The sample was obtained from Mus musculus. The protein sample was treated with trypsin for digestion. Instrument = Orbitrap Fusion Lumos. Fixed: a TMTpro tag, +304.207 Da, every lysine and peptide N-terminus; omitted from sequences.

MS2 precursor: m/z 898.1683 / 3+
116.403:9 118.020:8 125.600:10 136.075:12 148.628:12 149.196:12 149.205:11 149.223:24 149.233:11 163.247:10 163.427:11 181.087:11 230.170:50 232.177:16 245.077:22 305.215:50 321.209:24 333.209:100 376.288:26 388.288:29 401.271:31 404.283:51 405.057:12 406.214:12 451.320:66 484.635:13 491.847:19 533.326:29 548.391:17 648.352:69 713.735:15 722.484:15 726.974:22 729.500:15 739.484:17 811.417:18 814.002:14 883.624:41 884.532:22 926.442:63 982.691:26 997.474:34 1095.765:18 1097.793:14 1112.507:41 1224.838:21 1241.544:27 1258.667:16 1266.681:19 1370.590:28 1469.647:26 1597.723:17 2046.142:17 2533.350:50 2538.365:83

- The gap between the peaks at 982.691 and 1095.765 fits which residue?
  The distance between the peaks is 113.074, which fits the residue mass of leucine or isoleucine (L/I), 113.084.

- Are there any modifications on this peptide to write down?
  None.

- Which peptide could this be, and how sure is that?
  VEDYDADEEVQLVKK (99%)

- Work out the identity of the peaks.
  {"b3+": 648.35, "y1+": 451.32, "b5+": 926.44, "b1+": 404.28, "whole tag": 305.22, "y2+": 883.62, "b7+": 1112.51, "b6+": 997.47, "b2+": 533.33, "b9+": 1370.59, "b8+": 1241.54, "y3+": 982.69, "b10+": 1469.65, "a1+": 376.29, "internal-ED": 245.08, "y3++": 491.85, "b4+": 811.42, "y4+": 1095.77, "b11+": 1597.72, "y4++": 548.39, "Imm-Y": 136.08}

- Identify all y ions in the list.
  y1, y2, y3 and y4.

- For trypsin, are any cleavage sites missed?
  1 missed: after K14.

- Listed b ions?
  b1, b2, b3, b4, b5, b6, b7, b8, b9, b10 and b11.